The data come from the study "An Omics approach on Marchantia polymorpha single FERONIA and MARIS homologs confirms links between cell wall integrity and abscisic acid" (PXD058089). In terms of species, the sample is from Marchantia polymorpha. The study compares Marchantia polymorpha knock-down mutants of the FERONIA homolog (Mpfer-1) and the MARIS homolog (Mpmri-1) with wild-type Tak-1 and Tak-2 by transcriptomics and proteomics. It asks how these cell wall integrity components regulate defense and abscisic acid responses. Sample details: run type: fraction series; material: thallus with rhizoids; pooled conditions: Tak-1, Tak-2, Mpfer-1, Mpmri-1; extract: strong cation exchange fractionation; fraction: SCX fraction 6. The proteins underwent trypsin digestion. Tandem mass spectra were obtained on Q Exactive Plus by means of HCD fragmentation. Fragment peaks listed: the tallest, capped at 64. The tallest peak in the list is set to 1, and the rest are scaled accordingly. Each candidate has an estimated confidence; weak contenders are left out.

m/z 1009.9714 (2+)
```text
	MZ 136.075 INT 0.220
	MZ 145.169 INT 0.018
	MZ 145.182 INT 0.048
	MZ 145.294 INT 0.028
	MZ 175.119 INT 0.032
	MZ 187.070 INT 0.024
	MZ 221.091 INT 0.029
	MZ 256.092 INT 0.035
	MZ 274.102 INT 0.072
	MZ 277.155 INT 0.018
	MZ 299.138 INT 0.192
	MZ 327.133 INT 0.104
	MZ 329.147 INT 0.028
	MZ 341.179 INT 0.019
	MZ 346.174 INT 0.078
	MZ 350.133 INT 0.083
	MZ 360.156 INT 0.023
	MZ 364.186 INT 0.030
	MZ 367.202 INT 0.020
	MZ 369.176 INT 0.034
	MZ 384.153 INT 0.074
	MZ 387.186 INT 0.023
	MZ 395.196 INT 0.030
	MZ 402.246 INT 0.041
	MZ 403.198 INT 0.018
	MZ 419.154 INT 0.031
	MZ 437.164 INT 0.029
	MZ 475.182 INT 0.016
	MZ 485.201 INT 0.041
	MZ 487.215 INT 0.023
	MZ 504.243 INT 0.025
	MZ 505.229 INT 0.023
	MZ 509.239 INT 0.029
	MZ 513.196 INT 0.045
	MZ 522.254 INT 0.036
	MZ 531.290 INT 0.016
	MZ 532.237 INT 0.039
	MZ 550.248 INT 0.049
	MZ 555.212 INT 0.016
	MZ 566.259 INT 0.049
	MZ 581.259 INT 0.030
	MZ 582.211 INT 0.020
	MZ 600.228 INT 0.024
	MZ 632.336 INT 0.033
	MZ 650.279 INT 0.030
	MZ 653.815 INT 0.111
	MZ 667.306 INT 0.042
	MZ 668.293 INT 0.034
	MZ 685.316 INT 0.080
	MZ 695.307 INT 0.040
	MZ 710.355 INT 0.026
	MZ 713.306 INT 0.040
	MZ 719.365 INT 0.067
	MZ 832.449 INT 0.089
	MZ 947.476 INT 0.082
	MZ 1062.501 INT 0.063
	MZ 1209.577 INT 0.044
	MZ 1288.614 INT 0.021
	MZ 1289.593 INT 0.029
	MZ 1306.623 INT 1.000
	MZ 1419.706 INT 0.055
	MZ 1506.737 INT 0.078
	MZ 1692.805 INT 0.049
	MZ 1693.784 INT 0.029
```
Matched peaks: 136.075 (imm Y), 175.119 (y1), 187.070 (int. GE), 221.091 (int. YG), 256.092 (int. GES-18), 274.102 (int. GES), 299.138 (a2), 327.133 (b2), 350.133 (int. YGE), 360.156 (int. PFD), 384.153 (b3), 387.186 (int. GESL), 402.246 (y3), 437.164 (int. YGES), 475.182 (int. PFDD), 485.201 (a4), 513.196 (b4), 531.290 (y4), 600.228 (b5), 632.336 (y5), 653.815 (y11^2), 685.316 (a6), 695.307 (b6-18), 710.355 (y12^2), 713.306 (b6), 719.365 (y6), 832.449 (y7), 947.476 (y8), 1062.501 (y9), 1209.577 (y10), 1288.614 (y11-18), 1289.593 (y11-17), 1306.623 (y11), 1419.706 (y12), 1506.737 (y13), 1692.805 (y15)
Putative peptide: YYGESLPFDDLSTENLR (0.99)
Mods: none
Calculated monoisotopic mass: 2017.9269 Da
Error: +0.7 ppm
Cleavages seen: 14 of 16
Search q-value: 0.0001
Protein: Serine protease EDA2 (AXG93_685s1100, A0A176WHN4)
Protein positions: 147-163
Organism: Marchantia polymorpha
Measured neutral mass: 2017.928 Da
Residues the ladder does not order: N15-L16